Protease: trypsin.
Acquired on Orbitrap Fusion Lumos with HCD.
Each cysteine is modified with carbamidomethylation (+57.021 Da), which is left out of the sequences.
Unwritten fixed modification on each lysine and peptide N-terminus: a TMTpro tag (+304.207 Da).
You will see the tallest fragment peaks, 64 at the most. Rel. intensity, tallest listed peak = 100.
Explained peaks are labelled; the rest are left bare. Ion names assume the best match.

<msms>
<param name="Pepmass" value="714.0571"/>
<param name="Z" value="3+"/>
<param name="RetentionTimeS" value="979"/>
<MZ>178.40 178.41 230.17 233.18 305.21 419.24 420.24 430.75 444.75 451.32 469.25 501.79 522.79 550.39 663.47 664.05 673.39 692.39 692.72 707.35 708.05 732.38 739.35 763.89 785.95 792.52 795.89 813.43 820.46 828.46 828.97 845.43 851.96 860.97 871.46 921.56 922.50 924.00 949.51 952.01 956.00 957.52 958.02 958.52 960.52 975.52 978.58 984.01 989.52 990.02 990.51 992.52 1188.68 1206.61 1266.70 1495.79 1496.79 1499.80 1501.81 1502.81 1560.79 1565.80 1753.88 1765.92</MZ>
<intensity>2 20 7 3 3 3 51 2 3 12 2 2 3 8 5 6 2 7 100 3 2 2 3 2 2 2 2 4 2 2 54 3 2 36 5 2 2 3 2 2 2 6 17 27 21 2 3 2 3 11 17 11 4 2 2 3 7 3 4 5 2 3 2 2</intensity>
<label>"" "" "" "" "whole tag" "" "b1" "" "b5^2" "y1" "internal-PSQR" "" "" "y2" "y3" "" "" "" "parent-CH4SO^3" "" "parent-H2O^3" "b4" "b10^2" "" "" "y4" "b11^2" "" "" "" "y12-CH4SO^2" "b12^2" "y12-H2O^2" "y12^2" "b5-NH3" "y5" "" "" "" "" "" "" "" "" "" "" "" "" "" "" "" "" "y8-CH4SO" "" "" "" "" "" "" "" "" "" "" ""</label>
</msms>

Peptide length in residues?
The peptide has 13 residues.

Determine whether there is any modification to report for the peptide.
Yes, oxidation on M8.

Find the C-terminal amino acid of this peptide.
Lysine [K].

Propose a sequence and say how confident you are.
DPSQRPSM(ox)EEIVK
Probability: 0.98

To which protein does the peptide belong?
Mitogen-activated protein kinase kinase kinase 7 (MAP3K7, O43318), residues 270 to 282.

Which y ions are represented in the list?
y1, y2, y3, y4, y5 and y12.

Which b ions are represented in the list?
b1, b4, b5, b10, b11 and b12.